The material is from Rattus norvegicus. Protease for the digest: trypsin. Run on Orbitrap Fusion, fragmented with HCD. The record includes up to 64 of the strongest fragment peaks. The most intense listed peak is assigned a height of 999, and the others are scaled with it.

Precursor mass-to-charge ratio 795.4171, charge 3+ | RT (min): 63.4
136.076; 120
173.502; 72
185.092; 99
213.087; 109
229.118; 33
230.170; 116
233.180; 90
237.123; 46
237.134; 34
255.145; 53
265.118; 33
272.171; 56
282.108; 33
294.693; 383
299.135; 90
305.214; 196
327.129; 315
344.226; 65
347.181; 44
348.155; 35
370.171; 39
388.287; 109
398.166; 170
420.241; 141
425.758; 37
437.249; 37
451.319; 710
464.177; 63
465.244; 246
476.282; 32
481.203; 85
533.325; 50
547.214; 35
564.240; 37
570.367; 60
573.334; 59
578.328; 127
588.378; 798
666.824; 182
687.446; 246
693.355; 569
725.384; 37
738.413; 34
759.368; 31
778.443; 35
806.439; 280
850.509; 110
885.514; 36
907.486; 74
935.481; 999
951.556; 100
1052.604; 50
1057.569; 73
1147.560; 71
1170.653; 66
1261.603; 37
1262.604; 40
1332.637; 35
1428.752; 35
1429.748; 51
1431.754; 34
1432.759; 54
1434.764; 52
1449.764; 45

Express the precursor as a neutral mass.
Evaluating 3 × (m/z − 1.00728) gives 2383.229 Da.

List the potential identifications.
(+304.21)-C(+57.02)IDLEPDNATTYVHK(+304.21)
Confidence: 0.99
Lower-ranked matches: -

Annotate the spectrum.
y1 +K(+304.21) 451.319
y2 +H 588.378
y2^2 294.693
y3 +V 687.446
y3^2 344.226
y4 +Y 850.509
y4^2 425.758
y5 +T 951.556
y5^2 476.282
y6 +T 1052.604
y10 1449.764
y10^2 725.384
b1 +(+304.21)-C(+57.02) 465.244
b2 +I 578.328
b3 +D 693.355
b4 +L 806.439
b5 +E 935.481
b7 +PD 1147.560
b8 +N 1261.603
b9 +A 1332.637
y2-H2O 570.367
y10-H2O 1431.754
a1 437.249
a4 778.443
a5 907.486
PD-CO internal 185.092
PD internal 213.087
ID internal 229.118
TY-CO internal 237.123
VH internal 237.134
TY internal 265.118
PDN internal 327.129
PDNA internal 398.166
Imm-Y 136.076
tag ion 305.214
b8 13C 1262.604
y10-H2O 13C 1432.759

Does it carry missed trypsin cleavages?
No, none.

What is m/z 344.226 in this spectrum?
Assignment for m/z 344.226: y3^2, i.e. the last 3 residues (VHK), charge 2+.

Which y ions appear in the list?
y1, y2, y3, y4, y5, y6 and y10.